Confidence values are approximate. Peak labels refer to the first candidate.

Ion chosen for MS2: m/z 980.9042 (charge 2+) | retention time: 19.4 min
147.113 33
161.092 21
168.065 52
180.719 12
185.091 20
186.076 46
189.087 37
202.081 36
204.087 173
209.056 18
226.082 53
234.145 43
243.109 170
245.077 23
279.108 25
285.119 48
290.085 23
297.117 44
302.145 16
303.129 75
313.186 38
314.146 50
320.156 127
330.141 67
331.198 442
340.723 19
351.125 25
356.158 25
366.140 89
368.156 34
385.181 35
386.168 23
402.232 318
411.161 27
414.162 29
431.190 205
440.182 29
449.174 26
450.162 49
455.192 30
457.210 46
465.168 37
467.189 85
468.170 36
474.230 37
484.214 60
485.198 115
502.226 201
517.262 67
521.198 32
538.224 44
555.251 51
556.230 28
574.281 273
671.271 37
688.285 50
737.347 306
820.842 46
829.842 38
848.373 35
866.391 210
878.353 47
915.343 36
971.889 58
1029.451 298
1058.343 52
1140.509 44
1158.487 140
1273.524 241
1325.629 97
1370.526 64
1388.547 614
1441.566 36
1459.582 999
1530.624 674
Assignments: y1 147.113, y2 234.145, y3 331.198, y4 402.232, y5 517.262, y6 574.281, y7 737.347, y8 866.391, y9 1029.451, y10 1158.487, y11 1273.524, y12 1388.547, y13 1459.582, y14 1530.624, y15²⁺ 829.842, b2 189.087, b3 303.129, b4 431.190, b5 502.226, b7 688.285, y3-H2O 313.186, y8-H2O 848.373, y13-H2O 1441.566, y15-H2O²⁺ 820.842, y16-NH3²⁺ 878.353, b3-H2O 285.119, b4-NH3 414.162, b5-H2O 484.214, b5-NH3 485.198, b6-H2O 555.251, b6-NH3 556.230, b7-NH3 671.271, b9-NH3 915.343, a2 161.092, a5 474.230, precursor-H2O²⁺ 971.889, internal PS 185.091, internal SN 202.081, internal NQ 243.109, internal DE 245.077, internal NQA 314.146, internal SNQ 330.141, internal NQAA 385.181, internal QAAD 386.168
Hits:
1) TSNQAADDEYEYGDAPSK	high, 99%
Matched intensity: 81%
Residues the ladder does not order: T1-S2

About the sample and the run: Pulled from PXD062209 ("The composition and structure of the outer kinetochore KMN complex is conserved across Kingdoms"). The sample analysed here came from Arabidopsis thaliana. Proteins were proteolysed with trypsin. MS/MS acquired on Q Exactive.